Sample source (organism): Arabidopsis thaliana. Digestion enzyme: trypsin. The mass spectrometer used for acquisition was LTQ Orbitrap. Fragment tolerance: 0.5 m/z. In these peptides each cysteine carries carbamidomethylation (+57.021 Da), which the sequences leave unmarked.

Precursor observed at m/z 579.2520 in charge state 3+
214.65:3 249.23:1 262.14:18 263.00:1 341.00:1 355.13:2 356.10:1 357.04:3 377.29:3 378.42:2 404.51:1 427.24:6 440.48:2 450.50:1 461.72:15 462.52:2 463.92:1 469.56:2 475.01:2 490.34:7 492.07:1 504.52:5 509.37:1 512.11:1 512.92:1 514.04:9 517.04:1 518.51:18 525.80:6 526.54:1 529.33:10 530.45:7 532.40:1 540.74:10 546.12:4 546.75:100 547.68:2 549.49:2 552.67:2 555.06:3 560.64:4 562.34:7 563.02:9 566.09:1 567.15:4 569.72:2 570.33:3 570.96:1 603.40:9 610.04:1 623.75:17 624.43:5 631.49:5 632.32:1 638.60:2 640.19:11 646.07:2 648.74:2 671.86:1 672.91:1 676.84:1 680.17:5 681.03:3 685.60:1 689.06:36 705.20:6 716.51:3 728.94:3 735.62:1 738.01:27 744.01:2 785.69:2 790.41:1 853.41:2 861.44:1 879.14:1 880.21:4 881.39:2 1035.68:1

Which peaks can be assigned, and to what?
546.75 = precursor-H3PO4(3+), 689.06 = b11-H3PO4(2+), 738.01 = b11(2+), 262.14 = y2, 518.51 = b8-H3PO4(2+), 623.75 = b9(2+), 461.72 = b7-H3PO4(2+), 603.40 = y5, 490.34 = y4, 427.24 = b6(2+), 631.49 = b10-H3PO4(2+), 377.29 = y3, 214.65 = b3(2+), 716.51 = y6, 853.41 = b6

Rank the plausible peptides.
RRDS(+79.97)EES(+79.97)LLLDSR
Reliability: confident, 99%
Not ruled out: none